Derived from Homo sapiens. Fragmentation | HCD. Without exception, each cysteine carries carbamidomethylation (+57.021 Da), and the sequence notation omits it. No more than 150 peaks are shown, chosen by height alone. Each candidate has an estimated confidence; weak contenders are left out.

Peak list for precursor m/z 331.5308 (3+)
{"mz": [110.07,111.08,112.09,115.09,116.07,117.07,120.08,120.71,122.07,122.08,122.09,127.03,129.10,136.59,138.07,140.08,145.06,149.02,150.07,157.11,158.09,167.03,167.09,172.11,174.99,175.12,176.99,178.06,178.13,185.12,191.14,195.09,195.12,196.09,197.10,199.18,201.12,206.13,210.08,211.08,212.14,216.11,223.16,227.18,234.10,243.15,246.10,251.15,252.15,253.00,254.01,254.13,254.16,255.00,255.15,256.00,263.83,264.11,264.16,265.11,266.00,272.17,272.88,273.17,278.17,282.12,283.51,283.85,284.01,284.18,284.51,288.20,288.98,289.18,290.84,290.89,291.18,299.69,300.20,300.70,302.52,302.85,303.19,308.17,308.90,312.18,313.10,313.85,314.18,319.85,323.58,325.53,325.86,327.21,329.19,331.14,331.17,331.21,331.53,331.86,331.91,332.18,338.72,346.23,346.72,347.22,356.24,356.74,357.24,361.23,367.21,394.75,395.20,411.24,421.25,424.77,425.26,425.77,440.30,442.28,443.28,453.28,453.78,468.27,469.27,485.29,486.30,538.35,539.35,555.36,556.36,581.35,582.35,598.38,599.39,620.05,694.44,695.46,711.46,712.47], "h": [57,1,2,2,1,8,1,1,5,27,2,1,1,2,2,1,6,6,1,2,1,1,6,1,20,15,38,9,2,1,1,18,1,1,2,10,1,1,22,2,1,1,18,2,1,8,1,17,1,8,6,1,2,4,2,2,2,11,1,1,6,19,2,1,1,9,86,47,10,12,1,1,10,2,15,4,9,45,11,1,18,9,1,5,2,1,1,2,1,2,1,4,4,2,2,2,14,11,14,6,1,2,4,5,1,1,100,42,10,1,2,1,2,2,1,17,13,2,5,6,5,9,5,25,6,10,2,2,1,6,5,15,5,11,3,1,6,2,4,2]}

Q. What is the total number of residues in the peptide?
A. The peptide has 9 residues.

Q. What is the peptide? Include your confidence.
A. SGHLLGRPR - 99%

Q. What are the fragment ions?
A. 175.12 y1, 272.17 y2, 136.59 y2++, 485.29 y4, 243.15 y4++, 598.38 y5, 299.69 y5++, 711.46 y6, 356.24 y6++, 424.77 y7++, 283.51 y7+++, 453.28 y8++, 302.52 y8+++, 145.06 b2, 282.12 b3, 395.20 b4, 157.11 y1-H2O, 158.09 y1-NH3, 254.16 y2-H2O, 255.15 y2-NH3, 411.24 y3-NH3, 206.13 y3-NH3++, 468.27 y4-NH3, 581.35 y5-NH3, 694.44 y6-NH3, 264.11 b3-H2O, 117.07 a2, 254.13 a3, 367.21 a4, 325.53 parent-H2O+++, 331.53 parent+++, 167.09 GH-CO internal, 195.09 GH internal, 199.18 LL-CO internal, 223.16 HL-CO internal, 227.18 LL internal, 251.15 HL internal, 308.17 GHL internal, 327.21 LGR internal, 421.25 GHLL internal, 440.30 LLGR internal, 110.07 imm H, 112.09 imm R-NH3, 111.08 imm H M+1, 196.09 GH internal M+1, 252.15 HL internal M+1, 265.11 b3-H2O M+1, 273.17 y2 M+1, 283.85 y7+++ M+1, 284.18 y7+++ M+2, 284.51 y7+++ M+3, 300.20 y5++ M+1, 300.70 y5++ M+2, 302.85 y8+++ M+1, 303.19 y8+++ M+2, 325.86 parent-H2O+++ M+1, 331.86 parent+++ M+1, 356.74 y6++ M+1, 357.24 y6++ M+2, 425.26 y7++ M+1, 425.77 y7++ M+2, 453.78 y8++ M+1, 469.27 y4-NH3 M+1, 486.30 y4 M+1, 582.35 y5-NH3 M+1, 712.47 y6 M+1